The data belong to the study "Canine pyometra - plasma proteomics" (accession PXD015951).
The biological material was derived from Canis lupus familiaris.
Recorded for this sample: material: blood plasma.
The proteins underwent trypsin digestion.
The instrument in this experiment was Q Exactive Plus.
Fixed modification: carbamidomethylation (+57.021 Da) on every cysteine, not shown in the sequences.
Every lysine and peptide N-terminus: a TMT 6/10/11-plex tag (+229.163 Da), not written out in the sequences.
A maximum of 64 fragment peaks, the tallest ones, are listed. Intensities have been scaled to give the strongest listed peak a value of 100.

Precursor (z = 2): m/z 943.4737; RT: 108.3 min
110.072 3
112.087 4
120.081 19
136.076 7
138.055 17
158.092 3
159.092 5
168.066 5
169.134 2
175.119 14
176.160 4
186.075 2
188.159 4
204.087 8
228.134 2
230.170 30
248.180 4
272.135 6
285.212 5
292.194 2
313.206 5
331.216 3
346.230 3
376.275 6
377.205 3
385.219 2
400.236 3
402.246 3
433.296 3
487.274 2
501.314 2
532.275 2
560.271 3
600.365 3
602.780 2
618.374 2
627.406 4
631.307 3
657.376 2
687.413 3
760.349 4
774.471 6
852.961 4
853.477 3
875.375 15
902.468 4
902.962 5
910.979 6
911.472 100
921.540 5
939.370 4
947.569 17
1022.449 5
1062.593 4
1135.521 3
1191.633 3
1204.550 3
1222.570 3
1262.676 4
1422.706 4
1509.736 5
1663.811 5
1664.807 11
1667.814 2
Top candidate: M[+15.9949]SCAEDFLSVVLNR (prob. 99%)
Elemental formula: C77[13C]4H133N20[15N]O26S2
Calculated monoisotopic mass: 1884.9277 Da
Precursor mass error: +2.7 ppm
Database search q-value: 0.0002
Protein match: Albumin (ALB, P49822)
Protein positions: 470-483
Precursor neutral mass: 1884.933 Da
Annotation:
* 112.09 = imm R-NH3
* 120.08 = imm F
* 158.09 = y1-NH3
* 175.12 = y1
* 230.17 = cleaved tag
* 272.14 = y2-NH3
* 377.21 = b1
* 385.22 = y3-NH3
* 400.24 = b2-CH4SO
* 402.25 = y3
* 501.31 = y4
* 560.27 = b3-CH4SO
* 631.31 = b4-CH4SO
* 687.41 = y6
* 760.35 = b5-CH4SO
* 875.38 = b6-CH4SO
* 911.47 = prec-CH4SO^2
* 939.37 = b6
* 947.57 = y8
* 1022.45 = b7-CH4SO
* 1062.59 = y9
* 1135.52 = b8-CH4SO
* 1191.63 = y10
* 1262.68 = y11
* 1422.71 = y12
* 1509.74 = y13